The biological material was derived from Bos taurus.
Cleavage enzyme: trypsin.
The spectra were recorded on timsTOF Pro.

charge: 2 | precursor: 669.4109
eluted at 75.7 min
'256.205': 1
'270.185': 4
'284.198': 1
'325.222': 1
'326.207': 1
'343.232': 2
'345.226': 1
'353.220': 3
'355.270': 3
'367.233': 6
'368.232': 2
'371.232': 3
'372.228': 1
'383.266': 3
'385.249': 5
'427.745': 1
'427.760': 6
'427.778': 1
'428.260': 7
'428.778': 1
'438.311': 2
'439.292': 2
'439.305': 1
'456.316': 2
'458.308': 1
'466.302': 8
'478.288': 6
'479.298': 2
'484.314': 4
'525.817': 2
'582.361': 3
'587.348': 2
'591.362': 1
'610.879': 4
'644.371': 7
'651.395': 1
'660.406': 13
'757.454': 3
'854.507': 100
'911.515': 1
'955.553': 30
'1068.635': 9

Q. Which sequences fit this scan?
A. VGLLTPLGELGLR (near certain)

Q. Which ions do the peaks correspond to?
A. [(270.185, "b(3)"), (284.198, "internal GLL"), (345.226, "y(3)"), (355.270, "a(4)"), (383.266, "b(4)"), (427.760, "y(8)^2"), (456.316, "a(5)"), (458.308, "y(4)"), (466.302, "b(5)-18"), (478.288, "y(9)^2"), (484.314, "b(5)"), (525.817, "y(10)-18^2"), (582.361, "y(11)-18^2"), (587.348, "y(5)"), (591.362, "y(11)^2"), (610.879, "y(12)-18^2"), (644.371, "y(6)"), (660.406, "precursor-18^2"), (757.454, "y(7)"), (854.507, "y(8)"), (955.553, "y(9)"), (1068.635, "y(10)")]

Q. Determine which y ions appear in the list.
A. y3, y4, y5, y6, y7, y8, y9, y10 and y11.